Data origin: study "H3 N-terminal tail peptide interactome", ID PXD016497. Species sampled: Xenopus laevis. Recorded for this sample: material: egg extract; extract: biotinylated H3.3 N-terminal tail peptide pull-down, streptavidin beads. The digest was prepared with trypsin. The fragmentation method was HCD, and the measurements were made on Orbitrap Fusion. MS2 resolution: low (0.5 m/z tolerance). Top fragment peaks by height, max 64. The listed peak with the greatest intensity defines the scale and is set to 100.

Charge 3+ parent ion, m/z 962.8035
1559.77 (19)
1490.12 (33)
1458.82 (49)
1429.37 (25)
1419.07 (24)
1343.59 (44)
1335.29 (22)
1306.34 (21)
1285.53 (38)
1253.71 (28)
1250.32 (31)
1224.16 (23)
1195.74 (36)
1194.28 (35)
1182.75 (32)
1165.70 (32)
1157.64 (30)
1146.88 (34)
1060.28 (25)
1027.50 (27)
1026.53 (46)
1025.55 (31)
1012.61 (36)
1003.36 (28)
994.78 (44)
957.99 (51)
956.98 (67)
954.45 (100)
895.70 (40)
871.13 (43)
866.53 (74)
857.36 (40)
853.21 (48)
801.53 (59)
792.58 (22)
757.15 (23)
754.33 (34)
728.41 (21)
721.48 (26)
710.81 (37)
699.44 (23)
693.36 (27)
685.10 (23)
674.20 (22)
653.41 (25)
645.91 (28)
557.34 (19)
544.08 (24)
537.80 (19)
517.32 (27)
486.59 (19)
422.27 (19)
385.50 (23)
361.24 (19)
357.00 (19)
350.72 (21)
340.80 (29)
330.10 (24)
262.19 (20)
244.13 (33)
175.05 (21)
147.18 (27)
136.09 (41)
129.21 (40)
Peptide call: LSELLRYHTSQTGDEMASLTEYVSR 99%
Formula: C123H196N34O44S | Calculated mass: 2885.3865 Da | Explained intensity: 33% | Measured neutral mass: 2885.389 Da | Stretches of unproven order: L1-S2, L4-R6, Y7-H8, S10-D14, E15-M16, E21-Y22
Ion assignments: 175.05: y1+, 262.19: y2+, 361.24: y3+, 653.41: y5+, 754.33: y6+, 954.45: y8+, 1025.55: y9+, 1285.53: y11+, 853.21: y22+++, 1343.59: y23++, 330.10: b3+, 357.00: b6++, 1012.61: b8+, 557.34: b9++, 801.53: b14++, 674.20: b18+++, 792.58: b14-H2O++, 956.98: p-H2O+++, 136.09: immonium Y